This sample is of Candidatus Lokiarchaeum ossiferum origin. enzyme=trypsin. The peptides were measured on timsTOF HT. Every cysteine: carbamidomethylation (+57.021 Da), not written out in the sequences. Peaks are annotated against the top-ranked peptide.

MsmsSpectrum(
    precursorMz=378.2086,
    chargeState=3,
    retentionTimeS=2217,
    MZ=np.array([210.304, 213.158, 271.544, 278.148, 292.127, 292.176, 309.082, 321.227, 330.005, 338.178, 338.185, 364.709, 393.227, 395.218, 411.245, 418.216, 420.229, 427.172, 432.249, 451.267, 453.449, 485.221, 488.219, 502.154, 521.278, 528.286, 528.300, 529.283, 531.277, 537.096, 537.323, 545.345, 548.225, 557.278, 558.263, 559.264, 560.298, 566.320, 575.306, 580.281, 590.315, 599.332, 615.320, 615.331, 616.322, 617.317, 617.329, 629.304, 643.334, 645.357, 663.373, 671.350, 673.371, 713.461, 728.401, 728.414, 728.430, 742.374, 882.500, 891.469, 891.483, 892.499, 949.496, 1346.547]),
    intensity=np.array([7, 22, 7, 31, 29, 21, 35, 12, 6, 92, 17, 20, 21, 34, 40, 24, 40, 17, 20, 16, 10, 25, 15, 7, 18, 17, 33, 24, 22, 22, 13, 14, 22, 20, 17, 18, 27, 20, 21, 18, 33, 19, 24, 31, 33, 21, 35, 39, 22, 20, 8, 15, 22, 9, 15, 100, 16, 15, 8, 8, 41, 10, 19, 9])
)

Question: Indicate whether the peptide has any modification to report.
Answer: No, there is none to report.

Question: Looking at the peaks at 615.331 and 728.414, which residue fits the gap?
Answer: Taking the difference yields 113.083, in agreement with leucine or isoleucine (L/I), residue mass 113.084.

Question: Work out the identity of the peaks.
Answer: y2 278.148, y4 528.300, y5 615.331, y6 728.414, y6^2 364.709, y7 891.469, b7 742.374

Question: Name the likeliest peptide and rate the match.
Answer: IAGYISHLMK, probability 95%